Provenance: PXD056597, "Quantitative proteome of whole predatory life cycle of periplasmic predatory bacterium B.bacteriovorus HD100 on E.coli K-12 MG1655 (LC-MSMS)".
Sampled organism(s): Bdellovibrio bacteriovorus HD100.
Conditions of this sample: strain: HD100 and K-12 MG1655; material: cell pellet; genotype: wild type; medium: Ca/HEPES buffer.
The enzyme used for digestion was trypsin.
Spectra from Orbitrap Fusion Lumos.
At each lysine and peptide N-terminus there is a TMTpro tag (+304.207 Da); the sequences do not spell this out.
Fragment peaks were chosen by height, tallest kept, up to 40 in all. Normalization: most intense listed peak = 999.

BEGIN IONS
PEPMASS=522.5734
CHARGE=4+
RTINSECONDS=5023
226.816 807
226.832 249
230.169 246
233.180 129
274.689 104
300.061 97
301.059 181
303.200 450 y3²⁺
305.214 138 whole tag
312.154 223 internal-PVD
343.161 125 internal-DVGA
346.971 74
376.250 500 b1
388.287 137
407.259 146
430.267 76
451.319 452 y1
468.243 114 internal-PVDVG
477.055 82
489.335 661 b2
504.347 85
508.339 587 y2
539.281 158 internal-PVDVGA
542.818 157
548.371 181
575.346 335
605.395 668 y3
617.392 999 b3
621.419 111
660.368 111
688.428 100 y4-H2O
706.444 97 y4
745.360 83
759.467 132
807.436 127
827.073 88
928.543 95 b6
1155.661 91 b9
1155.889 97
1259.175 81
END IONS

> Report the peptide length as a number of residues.
A total of 15 residues.

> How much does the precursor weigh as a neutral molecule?
A neutral mass of 2086.264 Da follows from (m/z − 1.00728) × 4.

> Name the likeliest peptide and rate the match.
{"AIQPVDVGAILTPGK": "firm, 99%"}

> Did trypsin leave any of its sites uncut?
None.

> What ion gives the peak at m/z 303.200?
m/z 303.200: y3²⁺, the last 3 residues (PGK), charge 2+.

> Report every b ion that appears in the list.
b1, b2, b3, b6 and b9.

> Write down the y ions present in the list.
y1, y2, y3 and y4.